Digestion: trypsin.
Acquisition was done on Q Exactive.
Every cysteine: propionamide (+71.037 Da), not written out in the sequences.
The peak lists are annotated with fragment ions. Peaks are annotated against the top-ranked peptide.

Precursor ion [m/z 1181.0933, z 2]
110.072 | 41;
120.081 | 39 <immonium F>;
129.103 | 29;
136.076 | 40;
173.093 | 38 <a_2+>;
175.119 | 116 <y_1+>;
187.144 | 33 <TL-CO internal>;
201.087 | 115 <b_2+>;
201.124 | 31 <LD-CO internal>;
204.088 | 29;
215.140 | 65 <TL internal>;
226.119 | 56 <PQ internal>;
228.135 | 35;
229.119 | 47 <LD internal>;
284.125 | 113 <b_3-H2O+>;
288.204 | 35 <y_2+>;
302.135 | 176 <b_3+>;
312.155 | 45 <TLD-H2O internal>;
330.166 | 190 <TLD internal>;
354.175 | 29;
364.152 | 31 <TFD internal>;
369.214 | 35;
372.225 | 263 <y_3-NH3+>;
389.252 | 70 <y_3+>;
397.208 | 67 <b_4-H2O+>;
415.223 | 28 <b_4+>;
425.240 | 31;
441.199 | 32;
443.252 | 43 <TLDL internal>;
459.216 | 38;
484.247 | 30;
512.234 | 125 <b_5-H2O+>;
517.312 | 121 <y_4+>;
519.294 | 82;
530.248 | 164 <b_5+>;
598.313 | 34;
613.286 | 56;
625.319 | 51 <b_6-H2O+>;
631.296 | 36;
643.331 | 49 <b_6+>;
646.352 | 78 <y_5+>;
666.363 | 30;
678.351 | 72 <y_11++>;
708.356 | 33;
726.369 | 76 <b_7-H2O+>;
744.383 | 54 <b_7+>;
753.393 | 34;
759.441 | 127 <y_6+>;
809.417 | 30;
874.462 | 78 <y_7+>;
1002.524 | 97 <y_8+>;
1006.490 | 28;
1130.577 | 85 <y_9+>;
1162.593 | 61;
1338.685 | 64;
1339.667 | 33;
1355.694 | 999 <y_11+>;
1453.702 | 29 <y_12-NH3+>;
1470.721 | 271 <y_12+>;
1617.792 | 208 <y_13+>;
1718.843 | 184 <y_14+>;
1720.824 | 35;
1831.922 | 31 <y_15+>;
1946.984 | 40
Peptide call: AETLDLTFDPQQQDLEQTIR
Estimated confidence: fairly confident
Not ruled out: none found
Theoretical neutral mass: 2360.1496 Da
Mass error: +9.5 ppm
Cleavages seen: 17 of 19
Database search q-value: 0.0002
Order taken from the database: A1-E2, P10-Q11